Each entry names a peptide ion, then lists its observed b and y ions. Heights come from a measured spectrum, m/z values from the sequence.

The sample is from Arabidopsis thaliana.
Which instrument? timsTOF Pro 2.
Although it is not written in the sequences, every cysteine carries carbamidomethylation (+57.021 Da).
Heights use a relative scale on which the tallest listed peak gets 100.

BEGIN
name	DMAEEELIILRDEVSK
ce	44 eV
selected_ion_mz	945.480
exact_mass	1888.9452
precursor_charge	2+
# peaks
1314.763,"40" = y11
1072.636,"100" = y9
959.552,"36" = y8
846.468,"73" = y7
818.324,"75" = b7
733.384,"73" = y6
705.240,"73" = b6
576.197,"74" = b5
447.154,"76" = b4
333.213,"98" = y3
318.112,"93" = b3
END

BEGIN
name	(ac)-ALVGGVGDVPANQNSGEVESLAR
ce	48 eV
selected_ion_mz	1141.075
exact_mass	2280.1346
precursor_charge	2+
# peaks
1471.714,"67" = y14
1189.581,"55" = y11
860.447,"47" = y8
810.436,"28" = b9
711.367,"66" = b8
446.272,"41" = y4
440.250,"78" = b5
246.156,"100" = y2
END

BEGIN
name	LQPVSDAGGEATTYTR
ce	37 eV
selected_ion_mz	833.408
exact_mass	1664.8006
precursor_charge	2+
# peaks
1424.665,"42" = y14
1327.612,"80" = y13
1228.544,"70" = y12
1141.512,"69" = y11
955.448,"98" = y9
954.453,"27" = b10
898.427,"100" = y8
841.405,"57" = y7
825.410,"40" = b9
768.389,"6" = b8
712.362,"13" = y6
711.367,"57" = b7
641.325,"31" = y5
525.303,"12" = b5
438.271,"63" = b4
END

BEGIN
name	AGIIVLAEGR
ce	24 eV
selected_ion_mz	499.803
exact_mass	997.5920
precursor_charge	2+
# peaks
870.541,"17" = y8
757.457,"100" = y7
644.373,"56" = y6
638.424,"16" = b7
567.386,"45" = b6
545.304,"52" = y5
454.302,"30" = b5
432.220,"36" = y4
355.234,"38" = b4
242.150,"35" = b3
END

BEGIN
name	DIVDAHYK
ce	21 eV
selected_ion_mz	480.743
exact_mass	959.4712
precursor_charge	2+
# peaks
845.452,"35" = y7
732.367,"100" = y6
633.299,"26" = y5
518.272,"27" = y4
310.176,"28" = y2
END

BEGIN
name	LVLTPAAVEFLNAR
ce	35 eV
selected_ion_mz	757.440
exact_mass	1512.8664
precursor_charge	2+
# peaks
1301.721,"18" = y12
1188.637,"31" = y11
1087.589,"100" = y10
919.500,"52" = y8
848.462,"50" = y7
749.394,"77" = y6
620.352,"12" = y5
473.283,"61" = y4
427.292,"55" = b4
326.244,"75" = b3
213.160,"67" = b2
END

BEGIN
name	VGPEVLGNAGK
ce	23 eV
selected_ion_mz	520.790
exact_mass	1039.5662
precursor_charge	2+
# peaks
884.484,"41" = y9
787.431,"62" = y8
658.388,"81" = y7
595.345,"46" = b6
559.320,"53" = y6
482.261,"100" = b5
446.236,"82" = y5
383.193,"78" = b4
END

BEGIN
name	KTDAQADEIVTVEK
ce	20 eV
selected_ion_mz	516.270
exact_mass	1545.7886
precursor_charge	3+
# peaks
972.463,"11" = b9
932.494,"18" = y8
859.379,"66" = b8
817.467,"100" = y7
730.337,"67" = b7
688.424,"59" = y6
615.310,"33" = b6
586.793,"44" = b11++
575.340,"56" = y5
544.273,"54" = b5
502.269,"11" = y9++
476.271,"73" = y4
416.214,"65" = b4
375.224,"55" = y3
365.672,"70" = b7++
345.177,"51" = b3
344.716,"52" = y6++
END

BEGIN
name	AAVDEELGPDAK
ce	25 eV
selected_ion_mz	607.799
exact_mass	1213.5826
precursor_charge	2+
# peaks
1143.553,"26" = y11
1072.516,"60" = y10
1068.484,"21" = b11
973.447,"85" = y9
858.420,"50" = y8
785.368,"41" = b8
729.378,"55" = y7
728.346,"64" = b7
615.262,"21" = b6
600.335,"100" = y6
487.251,"79" = y5
430.230,"89" = y4
357.177,"73" = b4
333.177,"78" = y3
END

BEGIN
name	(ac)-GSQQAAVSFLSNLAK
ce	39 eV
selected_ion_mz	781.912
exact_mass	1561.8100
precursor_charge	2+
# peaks
1248.695,"6" = y12
1120.636,"40" = y11
1049.599,"62" = y10
978.562,"62" = y9
879.493,"54" = y8
792.461,"56" = y7
684.331,"75" = b7
645.393,"48" = y6
585.263,"60" = b6
514.226,"29" = b5
443.188,"100" = b4
315.130,"83" = b3
END